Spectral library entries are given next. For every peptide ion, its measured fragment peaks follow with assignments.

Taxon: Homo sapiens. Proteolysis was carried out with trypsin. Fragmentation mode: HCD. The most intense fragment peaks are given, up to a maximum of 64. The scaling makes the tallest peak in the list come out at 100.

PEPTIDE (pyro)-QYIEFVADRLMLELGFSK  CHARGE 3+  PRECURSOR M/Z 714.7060
120.08 = 30 (Imm-F); 129.10 = 18 (y1-18);
130.09 = 4 (y1-17); 136.08 = 18 (Imm-Y);
147.11 = 12 (y1); 197.13 = 3;
215.14 = 10 (int IE-28); 216.14 = 8 (y2-18);
219.15 = 4; 234.15 = 30 (y2);
243.13 = 45 (int IE); 247.11 = 11 (a2);
249.12 = 4 (int EF-28); 275.10 = 4 (b2);
277.12 = 4 (int EF); 343.17 = 7 (int ADR);
360.19 = 26 (a3); 381.22 = 12 (y3);
388.19 = 53 (b3); 390.20 = 7 (int IEF);
411.19 = 3; 438.24 = 27 (y4);
442.24 = 4 (int VADR); 517.23 = 43 (b4);
551.32 = 26 (y5); 589.31 = 7;
597.34 = 14 (y10(2+)); 617.33 = 7;
654.85 = 17 (y11(2+)); 662.36 = 4 (y6-18);
664.30 = 12 (b5); 680.36 = 19 (y6);
690.37 = 100 (y12(2+)); 718.35 = 4;
731.40 = 3 (y13-17(2+)); 739.91 = 78 (y13(2+));
768.43 = 4; 793.45 = 30 (y7);
813.44 = 100 (y14(2+)); 818.49 = 8;
819.89 = 10; 829.43 = 7;
868.96 = 16 (y15-18(2+)); 877.96 = 73 (y15(2+));
879.13 = 4; 924.48 = 16 (y8);
925.51 = 10 (y16-18(2+)); 928.48 = 5;
999.53 = 7; 1001.53 = 4;
1041.57 = 3; 1044.61 = 4;
1075.56 = 10; 1105.54 = 17 (b9);
1146.61 = 7; 1190.63 = 3;
1204.61 = 7; 1218.64 = 13;
1219.62 = 11; 1220.65 = 5;
1233.66 = 7; 1245.68 = 8;
1349.67 = 9 (b11); 1351.68 = 7
Assignment confidence: 99%

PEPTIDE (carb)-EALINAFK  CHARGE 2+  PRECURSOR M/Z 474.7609
102.06 = 81 (Imm-E); 103.04 = 29;
103.08 = 3; 106.81 = 2;
110.07 = 4; 112.09 = 3;
120.08 = 18 (Imm-F); 129.10 = 26 (y1-18);
130.07 = 3; 130.09 = 9 (y1-17);
133.09 = 18; 145.06 = 43 (a1);
147.11 = 27 (y1); 152.92 = 2;
155.08 = 8; 157.13 = 7 (int AL-28);
158.09 = 20 (int NA-28); 166.80 = 4;
173.06 = 100 (b1); 173.09 = 8;
175.12 = 14; 177.11 = 8;
181.06 = 3; 183.08 = 3;
185.13 = 7 (int AL); 186.09 = 15 (int NA);
191.12 = 7; 199.07 = 4;
199.18 = 13 (int LI-28); 201.09 = 4;
227.18 = 3 (int LI); 228.13 = 25 (int IN);
244.09 = 46 (b2); 246.94 = 2;
257.12 = 3; 271.14 = 5;
276.17 = 5 (y2-18); 294.18 = 41 (y2);
298.21 = 5 (int ALI); 299.17 = 29 (int INA);
315.16 = 2; 315.96 = 3;
333.16 = 14 (int NAF); 341.22 = 10 (int LIN);
357.18 = 6 (b3); 365.22 = 27 (y3);
370.21 = 7; 384.26 = 3;
401.22 = 6; 412.26 = 6 (int ALIN);
418.25 = 4; 429.09 = 5;
430.87 = 3; 446.24 = 5 (int INAF);
462.24 = 10 (y4-17); 479.26 = 47 (y4);
483.29 = 7; 495.16 = 3;
495.47 = 3; 563.91 = 2;
592.35 = 35 (y5); 689.72 = 3;
705.43 = 13 (y6); 776.47 = 16 (y7)
Assignment confidence: 99%

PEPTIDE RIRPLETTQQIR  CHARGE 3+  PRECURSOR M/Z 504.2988
110.07 = 7; 112.09 = 11 (Imm-R-17);
115.09 = 8; 119.08 = 9;
127.09 = 14 (b2-17(2+)); 129.07 = 8;
129.10 = 52; 136.08 = 12;
147.11 = 22; 157.11 = 10 (y1-18);
158.09 = 23 (y1-17); 159.08 = 9;
175.09 = 17; 175.12 = 100 (y1);
183.15 = 14; 197.13 = 8;
200.10 = 15; 212.10 = 24;
230.11 = 10; 242.15 = 11;
247.14 = 16; 257.16 = 12;
258.14 = 18; 260.20 = 9;
262.09 = 34; 271.18 = 8 (y2-17);
275.17 = 14; 278.15 = 9;
284.16 = 10; 288.20 = 9 (y2);
296.16 = 8; 299.06 = 17;
318.11 = 12; 346.21 = 19;
358.17 = 22 (int TQQ); 375.17 = 7;
384.27 = 11; 409.27 = 43 (b3-17);
413.22 = 8; 416.26 = 19 (y3);
440.29 = 9; 475.24 = 30;
485.34 = 24; 486.26 = 17 (y8-17(2+));
486.33 = 31; 487.32 = 7;
513.28 = 10; 527.30 = 8 (y4-17);
544.32 = 35 (y4); 577.28 = 21;
591.41 = 7; 612.35 = 9 (b10(2+));
619.41 = 23 (b5-17); 627.31 = 10;
645.37 = 37 (y5); 685.40 = 15;
726.41 = 8; 741.38 = 13;
746.42 = 58 (y6); 748.45 = 21 (b6-17);
797.49 = 8; 805.39 = 14;
875.45 = 17 (y7); 1085.60 = 13 (y9)
Assignment confidence: 99%

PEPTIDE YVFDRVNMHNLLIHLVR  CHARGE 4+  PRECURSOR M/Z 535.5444
110.07 = 34 (Imm-H); 119.05 = 6;
120.08 = 8 (Imm-F); 136.08 = 99 (Imm-Y);
149.04 = 4; 175.12 = 16 (y1);
190.12 = 7; 200.14 = 4 (int NL-28);
221.08 = 3; 228.13 = 4 (int NL);
235.14 = 100 (a2); 239.09 = 3;
251.15 = 9 (int IH); 252.11 = 7 (int HN);
262.67 = 15 (y4(2+)); 263.14 = 9 (b2);
274.19 = 8 (y2); 281.05 = 11;
299.06 = 37; 319.21 = 3 (y5(2+));
344.98 = 3; 359.03 = 5;
364.23 = 6 (int LIH); 376.68 = 5;
377.18 = 3; 387.27 = 22 (y3);
415.03 = 10; 419.20 = 4 (int FDR);
428.20 = 4; 434.19 = 5;
436.71 = 25; 450.71 = 14;
486.25 = 5; 493.73 = 4;
499.22 = 3; 500.24 = 4;
507.73 = 53; 524.33 = 44 (y4);
550.27 = 10; 557.26 = 13;
557.84 = 4 (y9(2+)); 564.27 = 21;
598.30 = 5; 598.81 = 5;
613.81 = 5; 620.67 = 5;
620.81 = 9; 621.01 = 7;
626.35 = 25 (y15(3+)); 632.31 = 7;
637.41 = 48 (y5); 638.79 = 13 (b10(2+));
647.40 = 3; 659.37 = 6 (y16(3+));
659.71 = 9 (y16(3+) 13C); 695.33 = 7 (b11(2+));
735.35 = 8; 750.50 = 33 (y6);
760.48 = 4; 763.35 = 14;
862.42 = 3; 863.58 = 18 (y7);
900.40 = 5; 977.62 = 17 (y8)
Assignment confidence: 99%